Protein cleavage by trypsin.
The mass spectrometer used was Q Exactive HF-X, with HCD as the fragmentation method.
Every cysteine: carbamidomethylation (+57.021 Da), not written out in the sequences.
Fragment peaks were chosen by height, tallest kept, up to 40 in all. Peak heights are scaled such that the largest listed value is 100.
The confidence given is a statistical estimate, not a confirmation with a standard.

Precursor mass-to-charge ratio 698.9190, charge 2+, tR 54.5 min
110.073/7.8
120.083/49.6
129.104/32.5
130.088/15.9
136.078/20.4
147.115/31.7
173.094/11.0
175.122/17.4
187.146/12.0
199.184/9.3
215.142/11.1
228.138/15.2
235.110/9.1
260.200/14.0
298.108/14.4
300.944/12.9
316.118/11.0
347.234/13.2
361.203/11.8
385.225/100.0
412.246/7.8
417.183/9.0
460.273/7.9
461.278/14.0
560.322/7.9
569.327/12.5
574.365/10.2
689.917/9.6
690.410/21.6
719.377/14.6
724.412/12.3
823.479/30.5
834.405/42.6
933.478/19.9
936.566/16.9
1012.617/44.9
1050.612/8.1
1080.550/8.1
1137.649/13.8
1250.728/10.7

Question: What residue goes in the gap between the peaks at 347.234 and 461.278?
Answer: The separation is 114.044, consistent with asparagine (N) at residue mass 114.043.

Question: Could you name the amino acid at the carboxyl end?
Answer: Lysine (K)

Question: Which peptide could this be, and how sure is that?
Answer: RIDPELVLNSLK
Confidence in the match: very high, 99%

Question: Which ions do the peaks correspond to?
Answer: y1-H2O = 129.104 | y1-NH3 = 130.088 | y1 = 147.115 | int LN = 228.138 | y2 = 260.200 | y3 = 347.234 | b3 = 385.225 | b7^2+ = 412.246 | b8-NH3^2+ = 460.273 | y4 = 461.278 | b10-H2O^2+ = 560.322 | b10^2+ = 569.327 | y5 = 574.365 | prec-H2O^2+ = 689.917 | prec-NH3^2+ = 690.410 | b6 = 724.412 | b7 = 823.479 | b8 = 936.566 | y9 = 1012.617 | b9 = 1050.612 | b10 = 1137.649 | b11 = 1250.728

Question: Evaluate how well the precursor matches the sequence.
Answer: The expected m/z is 698.9116, making the error +10.6 ppm.

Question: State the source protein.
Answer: PepSY domain-containing protein (BTBSAS_100026, A0A1D2L745, Brochothrix thermosphacta), residues 37 to 48.

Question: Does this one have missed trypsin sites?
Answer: The peptide has 1, after R1.